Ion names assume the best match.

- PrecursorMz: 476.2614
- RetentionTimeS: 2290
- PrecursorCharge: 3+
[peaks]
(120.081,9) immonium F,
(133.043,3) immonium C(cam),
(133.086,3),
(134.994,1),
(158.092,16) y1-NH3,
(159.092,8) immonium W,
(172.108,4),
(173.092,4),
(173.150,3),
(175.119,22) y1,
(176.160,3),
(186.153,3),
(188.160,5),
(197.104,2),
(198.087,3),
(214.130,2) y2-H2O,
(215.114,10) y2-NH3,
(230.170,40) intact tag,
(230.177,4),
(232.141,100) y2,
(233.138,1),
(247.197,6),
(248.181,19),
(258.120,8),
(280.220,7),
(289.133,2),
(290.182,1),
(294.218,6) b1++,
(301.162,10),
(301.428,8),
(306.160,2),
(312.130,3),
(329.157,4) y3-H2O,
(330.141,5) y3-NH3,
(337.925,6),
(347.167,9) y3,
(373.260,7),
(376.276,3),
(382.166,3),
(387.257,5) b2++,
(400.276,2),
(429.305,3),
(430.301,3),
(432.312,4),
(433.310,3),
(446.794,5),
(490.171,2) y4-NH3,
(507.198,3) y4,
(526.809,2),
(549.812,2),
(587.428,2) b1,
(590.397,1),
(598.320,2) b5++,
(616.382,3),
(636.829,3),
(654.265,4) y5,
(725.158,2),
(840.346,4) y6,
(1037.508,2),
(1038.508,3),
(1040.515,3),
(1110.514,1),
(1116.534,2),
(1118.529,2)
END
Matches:
* [TMT6plex]-K[TMT6plex]WFC[Carbamidomethyl]N[Deamidated]GR [confident]
Modifications: a TMT 6/10/11-plex tag on the N-terminus, a TMT 6/10/11-plex tag on K1, carbamidomethylation on C4 and deamidation on N5; Monoisotopic mass: 1425.7593 Da; Precursor error: +2.2 ppm; Matched intensity: 60%; Source protein: Regulator of nonsense transcripts 1 (Upf1, Q9EPU0); Measured neutral mass: 1425.762 Da; Order not fixed by the main ion series: none

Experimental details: The biological material was derived from Mus musculus. Recorded for this sample: run type: fraction series; material: hippocampus; time: 12 months of age; extract: RIPA-insoluble fraction (8 M urea, 2% SDS); tmt mix: wild type and N40K transgenic; fraction: 34. Peptides were generated by digestion with trypsin. Spectra from Q Exactive HF, fragmentation method HCD.